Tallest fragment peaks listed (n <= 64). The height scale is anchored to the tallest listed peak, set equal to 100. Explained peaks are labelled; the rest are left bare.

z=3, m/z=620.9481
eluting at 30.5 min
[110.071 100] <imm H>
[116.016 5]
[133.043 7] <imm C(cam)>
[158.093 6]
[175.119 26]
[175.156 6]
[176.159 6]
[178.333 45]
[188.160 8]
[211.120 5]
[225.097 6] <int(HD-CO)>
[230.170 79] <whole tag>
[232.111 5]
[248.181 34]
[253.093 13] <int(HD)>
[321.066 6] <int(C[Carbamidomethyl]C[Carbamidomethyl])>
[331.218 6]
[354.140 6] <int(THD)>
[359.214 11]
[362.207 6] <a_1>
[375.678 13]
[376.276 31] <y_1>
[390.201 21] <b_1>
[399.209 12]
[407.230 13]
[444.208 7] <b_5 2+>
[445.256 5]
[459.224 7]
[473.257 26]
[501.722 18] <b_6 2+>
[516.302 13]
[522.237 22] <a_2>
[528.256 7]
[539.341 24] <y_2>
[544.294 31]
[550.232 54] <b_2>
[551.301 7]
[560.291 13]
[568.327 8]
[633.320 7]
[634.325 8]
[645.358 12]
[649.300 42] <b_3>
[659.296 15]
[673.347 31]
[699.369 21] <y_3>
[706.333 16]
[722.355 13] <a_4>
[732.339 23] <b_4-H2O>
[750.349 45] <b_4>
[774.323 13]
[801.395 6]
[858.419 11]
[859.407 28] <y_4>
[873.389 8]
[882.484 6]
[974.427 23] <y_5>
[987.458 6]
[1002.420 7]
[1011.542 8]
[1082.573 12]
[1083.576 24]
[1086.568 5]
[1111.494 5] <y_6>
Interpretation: [TMT6plex]-C[Carbamidomethyl]C[Carbamidomethyl]VTHDC[Carbamidomethyl]C[Carbamidomethyl]YK[TMT6plex] (0.99)
Modified residues: a TMT 6/10/11-plex tag on the N-terminus, carbamidomethylation on C1, carbamidomethylation on C2, carbamidomethylation on C7, carbamidomethylation on C8 and a TMT 6/10/11-plex tag on K10; Chemical formula: C70[13C]8H123N19[15N]2O23S4; Monoisotopic mass: 1859.8193 Da; Explained intensity: 54%; Backbone bonds with an ion: 9 of 9; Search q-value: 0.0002; Protein's organism: Homo sapiens; Neutral mass: 1859.822 Da; Stretches of unproven order: none
Looks chimeric with: [TMT6plex]-ENAEQGEVDMESHR (3+), giving y_1 175.119, y_3 399.209, b_2 473.257, y_4 528.256, b_3 544.294, y_5 659.296, y_6 774.323, b_5 801.395, b_6 858.419, y_7 873.389, b_7 987.458

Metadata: Sample source (organism): Homo sapiens. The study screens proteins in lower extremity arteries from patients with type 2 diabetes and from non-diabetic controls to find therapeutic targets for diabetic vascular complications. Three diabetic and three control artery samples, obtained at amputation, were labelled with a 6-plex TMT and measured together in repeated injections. The sample: material: lower extremity artery. The protease here was trypsin. Tandem mass spectra were obtained on TripleTOF 5600 by means of HCD fragmentation.